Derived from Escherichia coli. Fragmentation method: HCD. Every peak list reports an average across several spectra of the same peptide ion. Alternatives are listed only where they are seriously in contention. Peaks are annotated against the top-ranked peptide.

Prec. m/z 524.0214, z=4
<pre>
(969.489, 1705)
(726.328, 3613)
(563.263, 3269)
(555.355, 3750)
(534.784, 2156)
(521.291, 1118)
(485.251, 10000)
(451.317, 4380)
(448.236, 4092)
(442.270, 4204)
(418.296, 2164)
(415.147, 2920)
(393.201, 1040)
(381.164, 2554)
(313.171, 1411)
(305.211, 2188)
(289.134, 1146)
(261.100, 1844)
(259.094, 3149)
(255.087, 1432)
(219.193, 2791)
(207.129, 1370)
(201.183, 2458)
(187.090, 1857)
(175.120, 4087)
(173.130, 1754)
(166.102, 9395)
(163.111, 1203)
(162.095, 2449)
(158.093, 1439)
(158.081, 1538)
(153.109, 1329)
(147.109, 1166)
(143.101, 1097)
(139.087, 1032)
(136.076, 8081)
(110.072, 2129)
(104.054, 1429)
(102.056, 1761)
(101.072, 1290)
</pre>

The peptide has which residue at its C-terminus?
R, arginine.

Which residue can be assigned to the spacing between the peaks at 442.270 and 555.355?
The peaks are 113.085 apart, matching leucine or isoleucine (L/I) with residue mass 113.084.

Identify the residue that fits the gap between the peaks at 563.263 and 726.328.
The peaks are 163.065 apart, matching tyrosine (Y) with residue mass 163.063.

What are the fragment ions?
175.120: y1+ +R; 448.236: y4+ +AAM; 563.263: y5+ +D; 726.328: y6+ +Y; 442.270: b1+ +[iTRAQ8plex]-H; 555.355: b2+ +L; 969.489: b6+; 485.251: b6++; 534.784: b7++ +V; 158.093: y1-NH3+; 289.134: y2-NH3+; 415.147: internal-PDSD; 104.054: imm(M); 110.072: imm(H); 136.076: imm(Y); 305.211: tag ion

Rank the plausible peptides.
* [iTRAQ8plex]-HLPDSDVVSIYDAAMR: 99%

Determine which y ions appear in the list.
y1, y4, y5 and y6.